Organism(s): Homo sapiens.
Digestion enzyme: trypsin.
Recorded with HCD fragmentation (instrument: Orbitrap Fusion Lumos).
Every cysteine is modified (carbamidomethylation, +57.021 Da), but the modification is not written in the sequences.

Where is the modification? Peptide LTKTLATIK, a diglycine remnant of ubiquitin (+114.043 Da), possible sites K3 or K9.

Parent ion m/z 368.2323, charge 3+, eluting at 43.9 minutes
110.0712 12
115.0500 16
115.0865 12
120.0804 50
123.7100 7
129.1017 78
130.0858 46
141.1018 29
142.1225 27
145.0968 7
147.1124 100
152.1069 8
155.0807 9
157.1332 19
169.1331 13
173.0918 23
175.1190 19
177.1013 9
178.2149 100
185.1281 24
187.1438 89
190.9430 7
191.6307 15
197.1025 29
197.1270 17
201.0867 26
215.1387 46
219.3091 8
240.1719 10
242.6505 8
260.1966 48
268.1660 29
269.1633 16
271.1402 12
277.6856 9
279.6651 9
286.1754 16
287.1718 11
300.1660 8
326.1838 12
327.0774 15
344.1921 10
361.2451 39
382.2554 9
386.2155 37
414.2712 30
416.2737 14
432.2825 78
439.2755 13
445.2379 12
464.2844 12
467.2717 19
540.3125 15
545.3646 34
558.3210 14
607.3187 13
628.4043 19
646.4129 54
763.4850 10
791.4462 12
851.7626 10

The evidence from y(1) at 147.1124, y(4) at 432.2825 and y(6) at 646.4129 fits K3 and not K9. Answer: K3 (LTK[GG]TLATIK).

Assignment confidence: confident
Interpreted peaks: y(1)-H2O = 129.1017, y(1)-NH3 = 130.0858, internal-AT-CO = 145.0968, y(1) = 147.1124, internal-AT-H2O = 155.0807, internal-LA-CO = 157.1332, internal-AT = 173.0918, internal-LA = 185.1281, a(2) = 187.1438, b(2)-H2O = 197.1270, b(2) = 215.1387, y(2) = 260.1966, internal-TLA-H2O = 268.1660, b(4) 2+ = 279.6651, internal-TLA = 286.1754, internal-TK[GG]-H2O = 326.1838, internal-TK[GG] = 344.1921, y(3) = 361.2451, y(4)-H2O = 414.2712, y(4) = 432.2825, internal-TK[GG]T = 445.2379, b(4)-H2O = 540.3125, y(5) = 545.3646, b(4) = 558.3210, y(6)-H2O = 628.4043, y(6) = 646.4129